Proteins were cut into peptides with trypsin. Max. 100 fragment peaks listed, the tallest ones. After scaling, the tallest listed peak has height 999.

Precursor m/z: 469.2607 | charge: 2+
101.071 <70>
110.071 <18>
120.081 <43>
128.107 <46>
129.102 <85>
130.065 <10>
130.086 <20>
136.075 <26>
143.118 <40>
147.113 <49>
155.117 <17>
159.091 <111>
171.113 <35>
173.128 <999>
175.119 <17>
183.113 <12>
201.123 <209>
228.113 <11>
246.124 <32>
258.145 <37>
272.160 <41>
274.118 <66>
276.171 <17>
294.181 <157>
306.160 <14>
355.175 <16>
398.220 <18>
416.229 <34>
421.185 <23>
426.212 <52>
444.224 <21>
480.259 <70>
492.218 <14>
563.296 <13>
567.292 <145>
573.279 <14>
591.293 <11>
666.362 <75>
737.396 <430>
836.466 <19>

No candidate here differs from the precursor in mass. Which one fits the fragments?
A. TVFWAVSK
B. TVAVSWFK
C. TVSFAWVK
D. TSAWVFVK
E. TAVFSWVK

B fits best. Matched fragment ions of the b and y series: 4 for A, 9 for B, 4 for C, 2 for D and 4 for E.

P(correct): 0.99
Interpreted peaks:
a2 173.13
y6 737.40
b2 201.12
y2 294.18
y4 567.29
imm. W 159.09
y1-H2O 129.10
y5 666.36
y3 480.26
internal-SW 274.12
y1 147.11
imm. F 120.08
b3 272.16
internal-VA-CO 143.12
internal-AVS 258.15
internal-VA 171.11
internal-SW-CO 246.12
internal-SWF 421.19
internal-AVSW 444.22
y1-NH3 130.09
y7 836.47
y2-H2O 276.17
b2-H2O 183.11